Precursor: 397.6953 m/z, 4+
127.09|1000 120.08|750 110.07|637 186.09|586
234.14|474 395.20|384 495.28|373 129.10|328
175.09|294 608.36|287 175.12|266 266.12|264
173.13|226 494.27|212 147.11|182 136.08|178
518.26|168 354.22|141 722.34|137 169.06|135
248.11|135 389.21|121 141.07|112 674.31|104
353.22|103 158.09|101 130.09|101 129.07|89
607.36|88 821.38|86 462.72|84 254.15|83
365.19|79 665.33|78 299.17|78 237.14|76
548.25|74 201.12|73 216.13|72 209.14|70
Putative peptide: AMGAHVTVFSHTDSK
Probability correct: 0.90
Chemical formula: C68H106N20O22S
Theoretical neutral mass: 1586.7511 Da
Intensity explained: 38%
Bonds covered: 5 of 14
Source protein: Oxidoreductase, zinc-binding dehydrogenase family (MXAN_7323, Q1CVY7)
Taxon: Myxococcus xanthus
Measured neutral mass: 1586.752 Da
Peaks accounted for: 147.11 (y1+); 234.14 (y2+); 175.09 (y3++); 674.31 (y6+); 821.38 (y7+); 129.10 (y1-H2O+); 130.09 (y1-NH3+); 216.13 (y2-H2O+); 266.12 (internal GAH); 365.19 (internal GAHV); 110.07 (imm(H)); 120.08 (imm(F))
Probably mixed in: ANLVGYR [z=2] - 175.12 (y1+); 186.09 (b2+); 299.17 (b3+); 395.20 (y3+); 494.27 (y4+); 607.36 (y5+)

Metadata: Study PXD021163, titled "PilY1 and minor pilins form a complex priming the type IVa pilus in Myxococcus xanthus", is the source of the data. Sample: Myxococcus xanthus DK 1622. Sample conditions: strain: DK1622 derivative. Digested with trypsin. Which instrument? Q Exactive.